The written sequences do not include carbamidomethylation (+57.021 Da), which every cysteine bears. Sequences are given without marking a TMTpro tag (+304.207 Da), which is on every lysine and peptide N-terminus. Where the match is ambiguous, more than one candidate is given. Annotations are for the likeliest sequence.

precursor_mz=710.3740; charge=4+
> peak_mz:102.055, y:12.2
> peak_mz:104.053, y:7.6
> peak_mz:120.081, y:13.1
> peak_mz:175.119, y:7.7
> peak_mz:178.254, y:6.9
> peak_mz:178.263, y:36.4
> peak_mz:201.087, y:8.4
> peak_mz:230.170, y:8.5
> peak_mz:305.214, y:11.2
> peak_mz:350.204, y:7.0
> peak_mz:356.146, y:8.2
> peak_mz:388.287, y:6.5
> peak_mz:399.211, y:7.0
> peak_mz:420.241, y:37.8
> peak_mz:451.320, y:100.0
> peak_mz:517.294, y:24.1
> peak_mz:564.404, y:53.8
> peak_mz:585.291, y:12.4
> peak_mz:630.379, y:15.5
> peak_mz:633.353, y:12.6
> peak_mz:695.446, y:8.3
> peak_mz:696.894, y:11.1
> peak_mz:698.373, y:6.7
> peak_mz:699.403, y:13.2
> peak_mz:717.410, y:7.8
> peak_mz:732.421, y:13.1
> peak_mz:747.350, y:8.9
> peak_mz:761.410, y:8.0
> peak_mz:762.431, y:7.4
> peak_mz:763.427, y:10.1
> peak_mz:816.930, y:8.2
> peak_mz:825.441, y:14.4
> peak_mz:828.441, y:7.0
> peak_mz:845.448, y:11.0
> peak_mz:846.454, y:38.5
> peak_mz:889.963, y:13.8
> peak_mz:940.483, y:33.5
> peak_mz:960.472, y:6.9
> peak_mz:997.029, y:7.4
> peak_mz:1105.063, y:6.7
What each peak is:
m/z 175.119: y1 +R
m/z 399.211: y3 +SH
m/z 585.291: y4 +W
m/z 698.373: y5 +L
m/z 845.448: y6 +F
m/z 960.472: y7 +D
m/z 696.894: y8^2 +K
m/z 761.410: y9^2 +E
m/z 825.441: y10^2 +Q
m/z 889.963: y11^2 +E
m/z 940.483: y12^2 +T
m/z 997.029: y13^2 +I
m/z 1105.063: y15^2 +SE
m/z 420.241: b1 +D
m/z 517.294: b2 +P
m/z 630.379: b3 +L
m/z 717.410: b4 +S
m/z 846.454: b5 +E
m/z 816.930: y10-NH3^2
m/z 699.403: b4-H2O
m/z 828.441: b5-H2O
m/z 102.055: immonium E
m/z 120.081: immonium F
m/z 305.214: cleaved tag
Sequences that fit:
- DPLSEITEQEKDFLWSHR, probable
Molecular formula: C115[13C]14H198N28[15N]4O39
Monoisotopic mass: 2837.4845 Da
Matched intensity: 52%
Protein match: Phosphatidylinositol 4,5-bisphosphate 3-kinase catalytic subunit alpha isoform (Pik3ca, P42337)
Position in protein: 538-555
Measured neutral mass: 2837.467 Da
Order taken from the database: S16-H17

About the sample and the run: In terms of species, the sample is from Mus musculus. The sample: material: heart. Proteolytic enzyme: trypsin. MS/MS on Orbitrap Fusion Lumos, fragmentation by HCD.